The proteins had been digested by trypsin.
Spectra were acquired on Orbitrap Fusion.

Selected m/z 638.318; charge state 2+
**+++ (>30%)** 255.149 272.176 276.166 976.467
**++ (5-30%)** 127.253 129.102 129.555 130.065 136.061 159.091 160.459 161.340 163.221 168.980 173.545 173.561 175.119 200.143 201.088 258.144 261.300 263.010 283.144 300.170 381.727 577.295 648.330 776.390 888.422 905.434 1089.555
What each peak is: y(1) (175.119), y(2) (276.166), y(5) (577.295), y(6) (648.330), y(7) (776.390), y(8) (905.434), y(9) (976.467), y(10) (1089.555), b(2) (300.170), a(2) (272.176), internal AE (201.088), internal ASV (258.144), imm W (159.091)
Match: WLAEQASVDTR, probability 99%
Mods: none
Molecular formula: C55H86N16O19
Calculated mass: 1274.6255 Da
Matched intensity: 66%
Backbone bonds with an ion: 8 of 10
Order taken from the database: S7-D9